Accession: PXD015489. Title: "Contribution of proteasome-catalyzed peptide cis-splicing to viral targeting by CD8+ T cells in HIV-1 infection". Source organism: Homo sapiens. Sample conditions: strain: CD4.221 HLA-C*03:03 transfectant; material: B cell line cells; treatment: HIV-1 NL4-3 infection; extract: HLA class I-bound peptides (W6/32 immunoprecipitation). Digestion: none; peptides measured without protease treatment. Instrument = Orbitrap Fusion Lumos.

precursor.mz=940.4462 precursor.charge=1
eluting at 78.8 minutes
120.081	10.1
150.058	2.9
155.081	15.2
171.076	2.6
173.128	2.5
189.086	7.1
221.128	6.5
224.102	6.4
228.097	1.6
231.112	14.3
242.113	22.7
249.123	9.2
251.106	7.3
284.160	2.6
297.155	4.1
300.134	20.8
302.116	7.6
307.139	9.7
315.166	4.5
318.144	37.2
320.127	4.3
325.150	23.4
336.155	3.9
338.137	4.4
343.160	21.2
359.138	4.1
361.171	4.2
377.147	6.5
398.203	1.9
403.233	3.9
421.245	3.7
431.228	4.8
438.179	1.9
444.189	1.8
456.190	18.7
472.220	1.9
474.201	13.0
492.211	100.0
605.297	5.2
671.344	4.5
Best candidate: FTSLPGSTM (99%)
Calculated mass: 939.4372 Da | Mass error: +1.9 ppm | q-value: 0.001 | Protein's organism: Homo sapiens | Order not shown by the fragments: F1-T2, P5-G6
Peak identities: imm(F) 120.081; y1+ 150.058; internal PG 155.081; internal TS-H2O 171.076; internal TS 189.086; a2+ 221.128; internal PGS-H2O 224.102; internal PGS 242.113; b2+ 249.123; y2+ 251.106; y3-H2O+ 320.127; b3+ 336.155; y3+ 338.137; internal PGST 343.160; y4-H2O+ 377.147; b4-H2O+ 431.228; y5-H2O+ 474.201; y5+ 492.211; y6+ 605.297